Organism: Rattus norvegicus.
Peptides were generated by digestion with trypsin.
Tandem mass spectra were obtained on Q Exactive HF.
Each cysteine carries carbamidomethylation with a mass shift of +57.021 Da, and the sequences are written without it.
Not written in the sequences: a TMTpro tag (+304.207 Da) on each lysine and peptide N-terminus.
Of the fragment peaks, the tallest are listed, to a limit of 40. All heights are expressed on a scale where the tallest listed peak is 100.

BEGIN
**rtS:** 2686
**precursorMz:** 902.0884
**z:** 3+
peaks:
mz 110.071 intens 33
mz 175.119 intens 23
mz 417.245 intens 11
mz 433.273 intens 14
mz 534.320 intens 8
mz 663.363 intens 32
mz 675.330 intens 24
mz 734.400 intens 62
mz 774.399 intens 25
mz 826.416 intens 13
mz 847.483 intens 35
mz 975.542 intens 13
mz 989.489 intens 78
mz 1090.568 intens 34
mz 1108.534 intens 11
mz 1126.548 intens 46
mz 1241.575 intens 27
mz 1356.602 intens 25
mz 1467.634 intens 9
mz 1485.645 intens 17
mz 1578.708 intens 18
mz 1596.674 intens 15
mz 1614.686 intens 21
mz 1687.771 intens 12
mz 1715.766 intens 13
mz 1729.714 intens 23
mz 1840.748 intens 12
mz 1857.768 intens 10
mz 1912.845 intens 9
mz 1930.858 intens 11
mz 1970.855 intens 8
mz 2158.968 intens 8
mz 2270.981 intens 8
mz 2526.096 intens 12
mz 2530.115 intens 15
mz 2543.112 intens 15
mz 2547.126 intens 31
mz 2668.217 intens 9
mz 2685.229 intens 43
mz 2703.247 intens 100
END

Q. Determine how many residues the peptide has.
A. Peptide length = 20 residues.

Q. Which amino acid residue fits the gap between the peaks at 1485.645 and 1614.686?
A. The difference is 129.041, which corresponds to glutamate (E), residue mass 129.043.

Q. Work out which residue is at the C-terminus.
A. R = arginine.

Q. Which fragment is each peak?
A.
175.119  y1 +R
417.245  y3 +LE
675.330  y5 +EE
774.399  y6 +V
989.489  y8 +SQ
1126.548  y9 +H
1241.575  y10 +D
1356.602  y11 +D
1485.645  y12 +E
1614.686  y13 +E
1729.714  y14 +D
1857.768  y15 +Q
1970.855  y16 +L
433.273  b1 +Q
534.320  b2 +T
663.363  b3 +E
734.400  b4 +A
847.483  b5 +L
975.542  b6 +Q
1090.568  b7 +D
1578.708  b11
1715.766  b12 +H
1930.858  b14 +SQ
2158.968  b16 +VE
2530.115  b19 +ELE
1108.534  y9-H2O
1467.634  y12-H2O
1596.674  y13-H2O
1840.748  y15-NH3
1912.845  b14-H2O
2270.981  b17-NH3
1687.771  a12
110.071  imm. H

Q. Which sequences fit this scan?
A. QTEALQDEEDDHSQVEELER [99%]